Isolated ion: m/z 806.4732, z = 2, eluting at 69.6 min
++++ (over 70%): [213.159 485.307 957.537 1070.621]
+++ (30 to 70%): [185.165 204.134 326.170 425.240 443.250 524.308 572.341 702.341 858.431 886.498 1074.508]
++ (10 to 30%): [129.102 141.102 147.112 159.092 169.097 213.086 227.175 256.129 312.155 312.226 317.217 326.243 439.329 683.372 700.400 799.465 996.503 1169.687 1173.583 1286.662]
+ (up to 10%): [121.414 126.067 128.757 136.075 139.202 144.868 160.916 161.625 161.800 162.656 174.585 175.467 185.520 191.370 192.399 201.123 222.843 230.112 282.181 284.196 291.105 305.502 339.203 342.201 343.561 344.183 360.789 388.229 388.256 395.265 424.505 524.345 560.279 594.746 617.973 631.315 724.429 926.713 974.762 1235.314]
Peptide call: VIETVLASVQSPAIGK
Reliability: 99%
Mods: none
Molecular formula: C72H126N18O23
Precursor error: +4.7 ppm
Explained intensity: 66%
Measured neutral mass: 1610.932 Da
Stretches of unproven order: V1-I2
Matched peaks: 129.102: y1-H2O | 141.102: int PA-CO | 147.112: y1 | 169.097: int PA | 185.165: a2 | 201.123: int TV | 204.134: y2 | 213.159: b2 | 256.129: int SPA | 282.181: int PAI | 284.196: int VLA | 317.217: y3 | 326.170: int IET-H2O | 339.203: int PAIG | 342.201: b3 | 344.183: int IET | 388.256: y4 | 425.240: b4-H2O | 443.250: b4 | 485.307: y5 | 524.308: b5-H2O | 572.341: y6 | 683.372: y7-NH3 | 700.400: y7 | 799.465: y8 | 886.498: y9 | 957.537: y10 | 1070.621: y11 | 1169.687: y12

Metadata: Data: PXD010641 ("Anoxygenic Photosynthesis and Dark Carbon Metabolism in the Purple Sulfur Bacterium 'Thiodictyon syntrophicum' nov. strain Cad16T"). The sample analysed here came from Candidatus Thiodictyon syntrophicum str. Cad16. Sample conditions: strain: Cad16T; genome: GCA_002813775.1; material: cells from in situ dialysis bag culture; medium: autotrophic Pfennig's medium II; setting: Lake Cadagno chemocline, in situ. The digesting enzyme was trypsin. The fragmentation method was HCD, and the measurements were made on Q Exactive.